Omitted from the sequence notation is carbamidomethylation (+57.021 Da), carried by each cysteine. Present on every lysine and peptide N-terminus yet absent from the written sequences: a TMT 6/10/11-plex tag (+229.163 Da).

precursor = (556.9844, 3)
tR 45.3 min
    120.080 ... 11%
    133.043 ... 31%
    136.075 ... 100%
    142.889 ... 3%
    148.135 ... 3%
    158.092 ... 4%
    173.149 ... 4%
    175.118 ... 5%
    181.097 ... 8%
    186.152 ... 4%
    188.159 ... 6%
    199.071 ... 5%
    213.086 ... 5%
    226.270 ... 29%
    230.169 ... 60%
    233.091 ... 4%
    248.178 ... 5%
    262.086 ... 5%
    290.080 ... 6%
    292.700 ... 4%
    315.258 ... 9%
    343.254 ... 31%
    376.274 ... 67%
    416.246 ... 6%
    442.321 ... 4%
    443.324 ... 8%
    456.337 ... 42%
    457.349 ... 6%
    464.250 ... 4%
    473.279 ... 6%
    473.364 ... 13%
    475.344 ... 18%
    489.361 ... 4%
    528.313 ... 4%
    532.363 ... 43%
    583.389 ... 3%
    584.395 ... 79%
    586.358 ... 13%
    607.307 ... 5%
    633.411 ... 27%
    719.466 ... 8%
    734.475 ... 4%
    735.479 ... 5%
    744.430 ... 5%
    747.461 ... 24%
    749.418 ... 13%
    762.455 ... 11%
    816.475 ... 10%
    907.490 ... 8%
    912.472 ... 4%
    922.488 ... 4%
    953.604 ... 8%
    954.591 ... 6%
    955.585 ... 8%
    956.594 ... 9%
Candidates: {"LLQYCETGVK": "99%"}
PTMs: only the fixed ones; Theoretical neutral mass: 1667.9322 Da; Mass error: -0.5 ppm; Explained intensity: 70%; Bond coverage: 9 of 9; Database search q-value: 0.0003; Protein match: Mitochondrial 10-formyltetrahydrofolate dehydrogenase (ALDH1L2, Q3SY69); Measured neutral mass: 1667.931 Da
Matched peaks: y1 376.27, y2 475.34, y3 532.36, y4 633.41, y5 762.46, y6 922.49, y8++ 607.31, b1 343.25, b2 456.34, b3 584.40, b4 747.46, b5 907.49, a1 315.26, a4 719.47, int. CE-CO 262.09, int. CE 290.08, imm(C(cam)) 133.04, imm(Y) 136.08, intact tag 230.17

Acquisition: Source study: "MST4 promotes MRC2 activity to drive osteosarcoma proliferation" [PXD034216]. This sample is of Homo sapiens origin. Sample conditions: strain: SaOS-2; material: osteosarcoma cells; tmt mix: MST4 overexpression and empty vector control, three replicates each. Proteins were digested with trypsin. Instrument used: Orbitrap Fusion. Fragmentation used: HCD.